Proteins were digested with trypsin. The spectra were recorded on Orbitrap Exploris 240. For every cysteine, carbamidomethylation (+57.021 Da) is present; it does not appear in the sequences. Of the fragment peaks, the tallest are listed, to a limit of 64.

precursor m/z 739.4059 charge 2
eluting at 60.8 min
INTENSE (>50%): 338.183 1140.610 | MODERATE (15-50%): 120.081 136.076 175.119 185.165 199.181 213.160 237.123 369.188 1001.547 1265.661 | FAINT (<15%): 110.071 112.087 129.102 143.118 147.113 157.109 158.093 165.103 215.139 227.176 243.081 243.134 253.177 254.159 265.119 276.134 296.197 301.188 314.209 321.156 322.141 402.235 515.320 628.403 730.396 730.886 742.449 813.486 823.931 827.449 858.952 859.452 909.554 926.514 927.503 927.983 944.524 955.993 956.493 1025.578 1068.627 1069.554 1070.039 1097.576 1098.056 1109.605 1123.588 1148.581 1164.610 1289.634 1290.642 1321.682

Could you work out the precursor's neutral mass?
1476.797 Da, calculated as (m/z − 1.00728) × 2.

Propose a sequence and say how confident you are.
VITYGMANLLTGPK [very strong]

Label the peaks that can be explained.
[(147.113, "y1"), (301.188, "y3"), (402.235, "y4"), (515.320, "y5"), (628.403, "y6"), (742.449, "y7"), (813.486, "y8"), (944.524, "y9"), (1001.547, "y10"), (1164.610, "y11"), (1265.661, "y12"), (213.160, "b2"), (314.209, "b3"), (129.102, "y1-H2O"), (926.514, "y9-H2O"), (927.503, "y9-NH3"), (296.197, "b3-H2O"), (185.165, "a2"), (322.141, "internal TYG"), (136.076, "imm Y")]
Further peaks fit a co-eluting peptide: RPDLLTMVVDYR (2+, m/z 739.40): y1 175.119, b2 254.159, y2 338.183, b3 369.188, b7 827.449, b9 1025.578, y9 1109.605, b10 1140.610, y11 1321.682